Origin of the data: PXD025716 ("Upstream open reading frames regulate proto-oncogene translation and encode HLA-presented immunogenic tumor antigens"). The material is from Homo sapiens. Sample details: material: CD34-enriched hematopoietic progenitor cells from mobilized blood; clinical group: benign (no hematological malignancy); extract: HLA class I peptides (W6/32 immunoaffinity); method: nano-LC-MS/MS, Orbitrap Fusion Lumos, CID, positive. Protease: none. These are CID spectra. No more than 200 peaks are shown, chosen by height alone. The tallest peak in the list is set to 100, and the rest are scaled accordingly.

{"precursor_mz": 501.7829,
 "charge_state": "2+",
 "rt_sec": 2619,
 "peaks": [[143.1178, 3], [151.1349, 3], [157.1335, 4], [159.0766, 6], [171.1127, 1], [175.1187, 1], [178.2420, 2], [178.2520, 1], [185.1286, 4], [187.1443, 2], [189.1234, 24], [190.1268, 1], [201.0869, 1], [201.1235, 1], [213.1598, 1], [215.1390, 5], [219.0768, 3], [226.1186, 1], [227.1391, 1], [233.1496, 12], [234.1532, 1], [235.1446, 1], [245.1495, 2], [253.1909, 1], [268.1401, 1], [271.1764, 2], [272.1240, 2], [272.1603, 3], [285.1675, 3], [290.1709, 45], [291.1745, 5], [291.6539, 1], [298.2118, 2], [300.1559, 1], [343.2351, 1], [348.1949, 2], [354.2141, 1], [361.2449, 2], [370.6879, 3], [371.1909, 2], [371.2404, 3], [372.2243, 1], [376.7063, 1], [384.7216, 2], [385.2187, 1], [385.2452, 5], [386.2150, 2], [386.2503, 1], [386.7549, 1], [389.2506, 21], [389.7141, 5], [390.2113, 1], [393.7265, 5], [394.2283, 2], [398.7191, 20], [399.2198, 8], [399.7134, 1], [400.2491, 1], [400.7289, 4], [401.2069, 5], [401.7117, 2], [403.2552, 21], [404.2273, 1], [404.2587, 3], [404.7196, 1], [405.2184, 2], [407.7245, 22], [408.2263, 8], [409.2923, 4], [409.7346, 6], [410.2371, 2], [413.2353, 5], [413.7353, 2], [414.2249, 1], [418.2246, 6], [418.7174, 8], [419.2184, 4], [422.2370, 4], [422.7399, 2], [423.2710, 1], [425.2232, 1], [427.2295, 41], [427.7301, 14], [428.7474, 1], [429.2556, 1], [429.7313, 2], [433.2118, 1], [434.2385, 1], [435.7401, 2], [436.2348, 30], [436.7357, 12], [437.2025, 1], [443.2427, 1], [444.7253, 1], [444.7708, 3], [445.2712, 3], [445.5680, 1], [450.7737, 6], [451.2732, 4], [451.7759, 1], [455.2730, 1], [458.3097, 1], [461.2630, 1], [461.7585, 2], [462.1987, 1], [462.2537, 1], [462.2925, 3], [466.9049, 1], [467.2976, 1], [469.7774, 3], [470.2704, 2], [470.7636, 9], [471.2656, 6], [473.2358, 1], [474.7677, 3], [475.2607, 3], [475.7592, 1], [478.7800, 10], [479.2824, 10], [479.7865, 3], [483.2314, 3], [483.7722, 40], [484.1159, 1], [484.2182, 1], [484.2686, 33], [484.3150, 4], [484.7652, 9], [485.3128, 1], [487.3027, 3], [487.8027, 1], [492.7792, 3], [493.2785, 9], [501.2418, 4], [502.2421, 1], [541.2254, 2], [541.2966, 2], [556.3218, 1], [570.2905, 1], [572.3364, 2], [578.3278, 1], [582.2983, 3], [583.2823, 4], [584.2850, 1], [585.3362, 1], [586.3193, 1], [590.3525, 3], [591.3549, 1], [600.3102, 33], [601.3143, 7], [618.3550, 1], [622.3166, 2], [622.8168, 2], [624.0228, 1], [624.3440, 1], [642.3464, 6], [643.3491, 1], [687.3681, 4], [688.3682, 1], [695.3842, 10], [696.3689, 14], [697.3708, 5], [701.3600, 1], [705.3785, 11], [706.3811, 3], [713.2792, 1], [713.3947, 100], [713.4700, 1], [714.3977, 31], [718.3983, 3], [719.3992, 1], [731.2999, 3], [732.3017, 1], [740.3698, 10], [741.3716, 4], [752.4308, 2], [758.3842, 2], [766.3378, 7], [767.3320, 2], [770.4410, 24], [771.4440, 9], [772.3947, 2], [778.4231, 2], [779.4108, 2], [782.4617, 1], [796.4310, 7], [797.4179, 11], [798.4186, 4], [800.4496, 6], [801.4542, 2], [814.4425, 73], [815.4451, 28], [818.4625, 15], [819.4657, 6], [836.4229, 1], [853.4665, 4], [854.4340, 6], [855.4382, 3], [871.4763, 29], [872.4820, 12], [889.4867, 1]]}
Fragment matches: 713.3947 -> b(6)+, 814.4425 -> b(7)+, 290.1709 -> y(3)+, 427.2295 -> b(8)-H2O++, 600.3102 -> b(5)+, 714.3977 -> b(6)+ iso1, 436.2348 -> b(8)++, 815.4451 -> b(7)+ iso1, 189.1234 -> y(2)+, 407.7245 -> b(7)++, 403.2552 -> y(4)+, 398.7191 -> b(7)-H2O++, 696.3689 -> b(6)-NH3+, 427.7301 -> b(8)-H2O++ iso1, 436.7357 -> b(8)++ iso1, 797.4179 -> b(7)-NH3+, 695.3842 -> b(6)-H2O+, 408.2263 -> b(7)++ iso1, 399.2198 -> b(7)-H2O++ iso1, 796.4310 -> b(7)-H2O+, 601.3143 -> b(5)+ iso1, 159.0766 -> int TG, 854.4340 -> b(8)-NH3+, 385.2452 -> y(4)-H2O+, 697.3708 -> b(6)-NH3+ iso1, 215.1390 -> int LT, 291.1745 -> y(3)+ iso1, 583.2823 -> b(5)-NH3+, 484.3150 -> y(5)-H2O+, 798.4186 -> b(7)-NH3+ iso1, 718.3983 -> y(7)+, 582.2983 -> b(5)-H2O+, 483.2314 -> b(4)-H2O+, 404.2587 -> y(4)+ iso1, 285.1675 -> b(2)+, 272.1603 -> y(3)-H2O+, 492.7792 -> parent-H2O++, 855.4382 -> b(8)-NH3+ iso1, 187.1443 -> int LT-CO, 348.1949 -> b(6)-H2O++, 386.2150 -> b(3)+, 484.2182 -> b(4)-NH3+, 190.1268 -> y(2)+ iso1, 386.2503 -> y(4)-H2O+ iso1, 584.2850 -> b(5)-NH3+ iso1, 171.1127 -> y(2)-H2O+, 719.3992 -> y(7)+ iso1, 268.1401 -> b(2)-NH3+, 213.1598 -> int VL, 428.7474 -> y(8)-H2O++, 291.6539 -> b(5)-H2O++
Candidate peptides: {"QRTDVLTGL": "99%"}
Formula: C42H75N13O15
Error: +0.7 ppm
Matched intensity: 54%
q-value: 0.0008
Source protein: Sterile alpha motif domain-containing protein 1 (SAMD1, Q6SPF0)